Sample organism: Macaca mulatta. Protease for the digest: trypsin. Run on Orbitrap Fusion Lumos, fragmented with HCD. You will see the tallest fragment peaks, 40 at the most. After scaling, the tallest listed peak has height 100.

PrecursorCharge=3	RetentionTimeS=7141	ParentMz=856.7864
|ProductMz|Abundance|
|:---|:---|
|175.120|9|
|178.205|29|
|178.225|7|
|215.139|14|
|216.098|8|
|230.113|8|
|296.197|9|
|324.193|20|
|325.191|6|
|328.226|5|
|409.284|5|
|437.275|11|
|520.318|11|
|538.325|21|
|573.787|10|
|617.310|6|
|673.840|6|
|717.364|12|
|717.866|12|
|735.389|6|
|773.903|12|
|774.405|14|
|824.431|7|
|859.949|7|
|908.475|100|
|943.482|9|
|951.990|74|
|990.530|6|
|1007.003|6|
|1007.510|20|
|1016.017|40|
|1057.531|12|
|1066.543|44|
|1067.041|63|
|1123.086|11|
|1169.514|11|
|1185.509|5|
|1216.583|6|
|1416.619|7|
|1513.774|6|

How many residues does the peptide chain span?
24 residues.

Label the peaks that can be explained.
175.12 = y1, 215.14 = int LT, 216.10 = int QS, 230.11 = int TQ, 296.20 = a3, 324.19 = b3, 328.23 = int ILT, 409.28 = a4, 437.28 = b4, 520.32 = b5-H2O, 538.33 = b5, 573.79 = y10²⁺, 617.31 = y11²⁺, 717.36 = y13²⁺, 717.87 = y13²⁺ M+1, 773.90 = y14²⁺, 774.41 = y14²⁺ M+1, 824.43 = y15²⁺, 859.95 = y16²⁺, 908.48 = y17²⁺, 943.48 = y18-NH3²⁺, 951.99 = y18²⁺, 1007.51 = y19-NH3²⁺, 1016.02 = y19²⁺, 1057.53 = y20-H2O²⁺, 1066.54 = y20²⁺, 1067.04 = y20²⁺ M+1, 1123.09 = y21²⁺, 1216.58 = y11-NH3

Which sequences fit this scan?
{"[Gln->pyro-Glu]-QVILTQSPATLSLSPGERATLSC[Carbamidomethyl]R": "99%"}

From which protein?
Ig-like domain-containing protein (F7H150), residues 23 to 46; it is shared, with other genes numbering 8.